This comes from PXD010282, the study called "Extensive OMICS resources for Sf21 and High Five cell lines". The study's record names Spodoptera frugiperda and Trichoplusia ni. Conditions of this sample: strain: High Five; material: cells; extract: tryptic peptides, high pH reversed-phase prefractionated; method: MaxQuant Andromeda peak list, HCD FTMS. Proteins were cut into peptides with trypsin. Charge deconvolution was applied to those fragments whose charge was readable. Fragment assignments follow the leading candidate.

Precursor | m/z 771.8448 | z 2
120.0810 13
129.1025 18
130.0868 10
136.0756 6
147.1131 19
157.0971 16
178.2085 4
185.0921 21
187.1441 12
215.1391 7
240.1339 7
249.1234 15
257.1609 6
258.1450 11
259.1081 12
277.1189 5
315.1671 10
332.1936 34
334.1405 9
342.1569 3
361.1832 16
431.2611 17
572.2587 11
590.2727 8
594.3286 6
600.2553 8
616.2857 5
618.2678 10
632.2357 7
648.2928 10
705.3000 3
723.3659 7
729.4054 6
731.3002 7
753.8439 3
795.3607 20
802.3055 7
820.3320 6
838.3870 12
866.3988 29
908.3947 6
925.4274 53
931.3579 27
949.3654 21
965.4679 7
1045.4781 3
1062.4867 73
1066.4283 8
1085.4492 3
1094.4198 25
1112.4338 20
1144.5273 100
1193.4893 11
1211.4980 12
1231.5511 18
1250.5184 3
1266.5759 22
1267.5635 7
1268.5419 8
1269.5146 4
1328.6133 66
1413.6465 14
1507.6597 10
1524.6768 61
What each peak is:
120.0810 immonium F
129.1025 y(1)-H2O
130.0868 y(1)-NH3
136.0756 immonium Y
147.1131 y(1)
157.0971 int VG
249.1234 a(2)
257.1609 y(2)-H2O
258.1450 y(2)-NH3
259.1081 b(2)-H2O
277.1189 b(2)
315.1671 y(3)-NH3
332.1936 y(3)
334.1405 b(3)
342.1569 int GFH
431.2611 y(4)
590.2727 a(5)
594.3286 y(5)
600.2553 b(5)-H2O
618.2678 b(5)
705.3000 b(6)
723.3659 y(6)
820.3320 b(7)
908.3947 y(8)-NH3
925.4274 y(8)
931.3579 b(8)-H2O
949.3654 b(8)
1062.4867 y(9)
1094.4198 b(9)-H2O
1112.4338 b(9)
1193.4893 b(10)-H2O
1211.4980 b(10)
1250.5184 b(11)-H2O
1266.5759 y(11)
1413.6465 y(12)
Sequence: EFGFHSDEYVGQK (confidence 99%)
Mods: none
Molecular formula: C70H95N17O23
Monoisotopic mass: 1541.6787 Da
Share of listed intensity explained: 53%
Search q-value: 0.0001
Protein's organism: Trichoplusia ni
Measured neutral mass: 1541.675 Da
Residues the ladder does not order: G11-Q12